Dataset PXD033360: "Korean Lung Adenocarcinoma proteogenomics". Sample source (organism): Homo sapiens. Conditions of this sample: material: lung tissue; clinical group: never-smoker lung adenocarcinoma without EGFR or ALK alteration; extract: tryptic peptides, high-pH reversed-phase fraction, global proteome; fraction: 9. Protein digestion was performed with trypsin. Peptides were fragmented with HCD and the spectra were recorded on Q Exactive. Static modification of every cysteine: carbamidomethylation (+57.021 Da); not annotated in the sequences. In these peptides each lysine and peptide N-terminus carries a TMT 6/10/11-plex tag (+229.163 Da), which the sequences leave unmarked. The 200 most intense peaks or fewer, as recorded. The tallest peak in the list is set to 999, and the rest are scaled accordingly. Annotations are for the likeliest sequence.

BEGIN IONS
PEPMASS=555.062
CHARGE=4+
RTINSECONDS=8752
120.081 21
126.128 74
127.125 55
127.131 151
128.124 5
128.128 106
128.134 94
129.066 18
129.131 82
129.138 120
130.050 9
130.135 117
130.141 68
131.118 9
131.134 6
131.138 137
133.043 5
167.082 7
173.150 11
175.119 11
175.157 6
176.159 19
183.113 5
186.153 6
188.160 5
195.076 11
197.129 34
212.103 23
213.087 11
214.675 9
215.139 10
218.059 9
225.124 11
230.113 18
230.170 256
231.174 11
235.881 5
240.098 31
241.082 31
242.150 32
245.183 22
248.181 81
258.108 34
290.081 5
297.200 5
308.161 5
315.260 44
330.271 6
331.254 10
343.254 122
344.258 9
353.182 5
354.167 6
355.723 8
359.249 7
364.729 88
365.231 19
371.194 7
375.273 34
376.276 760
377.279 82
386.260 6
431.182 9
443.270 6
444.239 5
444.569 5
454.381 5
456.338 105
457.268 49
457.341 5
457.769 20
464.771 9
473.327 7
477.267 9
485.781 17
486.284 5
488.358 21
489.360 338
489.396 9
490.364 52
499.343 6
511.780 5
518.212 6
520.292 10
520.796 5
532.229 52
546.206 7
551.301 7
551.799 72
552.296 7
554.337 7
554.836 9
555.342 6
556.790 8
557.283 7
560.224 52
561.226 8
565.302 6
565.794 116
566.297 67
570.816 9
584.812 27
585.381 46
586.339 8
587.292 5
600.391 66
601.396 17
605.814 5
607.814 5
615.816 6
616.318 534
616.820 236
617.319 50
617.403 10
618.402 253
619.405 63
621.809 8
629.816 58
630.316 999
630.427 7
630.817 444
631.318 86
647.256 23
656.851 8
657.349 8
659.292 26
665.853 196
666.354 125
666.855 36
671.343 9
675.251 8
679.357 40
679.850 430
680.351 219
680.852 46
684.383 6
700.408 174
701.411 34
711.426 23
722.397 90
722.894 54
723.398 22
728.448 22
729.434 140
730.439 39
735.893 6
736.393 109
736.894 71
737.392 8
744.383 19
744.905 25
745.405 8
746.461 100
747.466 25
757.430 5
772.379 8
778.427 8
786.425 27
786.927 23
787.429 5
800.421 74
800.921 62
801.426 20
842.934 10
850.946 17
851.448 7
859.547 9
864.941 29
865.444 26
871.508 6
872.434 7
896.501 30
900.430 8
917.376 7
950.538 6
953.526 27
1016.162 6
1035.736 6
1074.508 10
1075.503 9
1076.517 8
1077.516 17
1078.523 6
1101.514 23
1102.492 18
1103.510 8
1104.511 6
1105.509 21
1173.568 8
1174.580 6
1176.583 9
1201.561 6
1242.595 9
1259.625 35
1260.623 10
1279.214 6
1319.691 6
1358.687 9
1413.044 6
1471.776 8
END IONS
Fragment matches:
376.276,y1
489.360,y2
245.183,y2^2+
618.402,y3
746.461,y4
859.547,y5
343.254,b1
456.338,b2
585.381,b3
700.408,b4
757.430,b5
457.268,b6^2+
485.781,b7^2+
565.794,b8^2+
1259.625,b9
630.316,b9^2+
1358.687,b10
679.850,b10^2+
1471.776,b11
736.393,b11^2+
800.421,b12^2+
864.941,b13^2+
359.249,y1-NH3
600.391,y3-H2O
728.448,y4-H2O
729.434,y4-NH3
364.729,y4-H2O^2+
722.397,y10-NH3^2+
896.501,b6-NH3
953.526,b7-NH3
477.267,b7-NH3^2+
556.790,b8-H2O^2+
557.283,b8-NH3^2+
1242.595,b9-NH3
621.809,b9-NH3^2+
671.343,b10-NH3^2+
315.260,a1
218.059,int GC
230.113,int QE-CO
240.098,int QE-H2O
242.150,int IQ
258.108,int QE
290.081,int CE
353.182,int IQE-H2O
371.194,int IQE
431.182,int GRGC
133.043,C(cam) immonium
230.170,tag ion
126.128,reporter ion
127.125,reporter ion
127.131,reporter ion
128.124,reporter ion
128.128,reporter ion
128.134,reporter ion
129.131,reporter ion
129.138,reporter ion
130.135,reporter ion
130.141,reporter ion
131.134,reporter ion
131.138,reporter ion
231.174,tag ion isotope
344.258,b1 isotope
365.231,y4-H2O^2+ isotope
377.279,y1 isotope
457.341,b2 isotope
457.769,b6^2+ isotope
486.284,b7^2+ isotope
490.364,y2 isotope
566.297,b8^2+ isotope
601.396,y3-H2O isotope
619.405,y3 isotope
630.817,b9^2+ isotope
631.318,b9^2+ 2nd isotope
680.351,b10^2+ isotope
680.852,b10^2+ 2nd isotope
701.411,b4 isotope
722.894,y10-NH3^2+ isotope
723.398,y10-NH3^2+ 2nd isotope
730.439,y4-NH3 isotope
736.894,b11^2+ isotope
737.392,b11^2+ 2nd isotope
747.466,y4 isotope
800.921,b12^2+ isotope
801.426,b12^2+ 2nd isotope
865.444,b13^2+ isotope
1260.623,b9 isotope
Top hit: LIEDGRGCEVIQEIK (99%)
Chemical formula: C90[13C]8H167N23[15N]2O30S; Share of listed intensity explained: 74%; Backbone bonds with an ion: 14 of 14; From protein: RNA-binding protein RO60 (RO60, P10155)